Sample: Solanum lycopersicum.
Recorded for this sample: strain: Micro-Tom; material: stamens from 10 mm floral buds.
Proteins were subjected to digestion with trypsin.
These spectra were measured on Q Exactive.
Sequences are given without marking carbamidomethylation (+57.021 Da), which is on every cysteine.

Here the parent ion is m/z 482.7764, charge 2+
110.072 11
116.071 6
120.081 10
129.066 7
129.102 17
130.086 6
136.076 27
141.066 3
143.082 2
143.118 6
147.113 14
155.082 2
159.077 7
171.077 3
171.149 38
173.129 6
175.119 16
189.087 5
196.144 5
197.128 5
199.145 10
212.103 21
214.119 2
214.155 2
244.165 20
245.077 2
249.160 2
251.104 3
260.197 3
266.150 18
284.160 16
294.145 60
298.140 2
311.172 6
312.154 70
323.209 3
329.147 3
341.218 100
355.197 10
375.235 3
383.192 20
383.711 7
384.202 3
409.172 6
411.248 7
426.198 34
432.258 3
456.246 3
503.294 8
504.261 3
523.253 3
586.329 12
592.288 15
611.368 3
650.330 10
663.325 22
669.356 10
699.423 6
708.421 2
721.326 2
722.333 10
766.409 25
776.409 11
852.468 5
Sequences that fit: {"VVPNVDPPK": "99%"}
Modified residues: none; Formula: C44H73N11O13; Precursor error: -0.7 ppm; Explained intensity: 47%; Backbone bonds with an ion: 6 of 8; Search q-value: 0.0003; Species: Solanum lycopersicum; Order not fixed by the main ion series: N4-V5
Labelled peaks: 147.113 (y1); 244.165 (y2); 341.218 (y3); 456.246 (y4); 669.356 (y6); 766.409 (y7); 383.711 (y7++); 199.145 (b2); 129.102 (y1-H2O); 130.086 (y1-NH3); 323.209 (y3-H2O); 171.149 (a2); 311.172 (int(VPN)); 312.154 (int(VDP)); 329.147 (int(NVD)); 426.198 (int(PNVD)); 523.253 (int(PNVDP))